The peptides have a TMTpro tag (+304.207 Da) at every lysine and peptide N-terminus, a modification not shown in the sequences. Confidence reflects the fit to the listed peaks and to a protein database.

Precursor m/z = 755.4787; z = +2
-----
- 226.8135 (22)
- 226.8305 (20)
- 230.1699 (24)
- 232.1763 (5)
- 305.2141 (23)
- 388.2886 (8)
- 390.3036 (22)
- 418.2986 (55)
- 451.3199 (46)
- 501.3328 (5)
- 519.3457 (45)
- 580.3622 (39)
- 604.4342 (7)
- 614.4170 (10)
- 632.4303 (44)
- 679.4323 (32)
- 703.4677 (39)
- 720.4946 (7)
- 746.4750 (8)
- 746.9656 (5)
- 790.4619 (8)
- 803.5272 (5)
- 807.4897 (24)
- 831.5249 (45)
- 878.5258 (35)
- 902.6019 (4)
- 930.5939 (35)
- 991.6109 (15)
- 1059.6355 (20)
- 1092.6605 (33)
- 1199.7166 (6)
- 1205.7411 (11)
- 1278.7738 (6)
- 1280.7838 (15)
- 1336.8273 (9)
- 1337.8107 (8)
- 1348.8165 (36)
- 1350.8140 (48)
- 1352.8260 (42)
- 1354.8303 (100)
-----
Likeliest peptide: LTLAQVEK (99%)
Modifications: only the fixed ones
Formula: C56[13C]14H122N12[15N]4O19
Theoretical neutral mass: 1508.9423 Da
Intensity explained: 62%
Bonds covered: 7 of 7
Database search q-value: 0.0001
Precursor neutral mass: 1508.943 Da
Order not fixed by the main ion series: none
Labelled peaks: 451.3199 -> y1, 580.3622 -> y2, 679.4323 -> y3, 807.4897 -> y4, 878.5258 -> y5, 991.6109 -> y6, 1092.6605 -> y7, 418.2986 -> b1, 519.3457 -> b2, 632.4303 -> b3, 703.4677 -> b4, 831.5249 -> b5, 930.5939 -> b6, 1059.6355 -> b7, 790.4619 -> y4-NH3, 501.3328 -> b2-H2O, 614.4170 -> b3-H2O, 390.3036 -> a1, 604.4342 -> a3, 803.5272 -> a5, 902.6019 -> a6, 746.4750 -> precursor-H2O^2+, 746.9656 -> precursor-NH3^2+, 305.2141 -> cleaved tag

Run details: Enzyme: trypsin. Recorded on Orbitrap Fusion Lumos.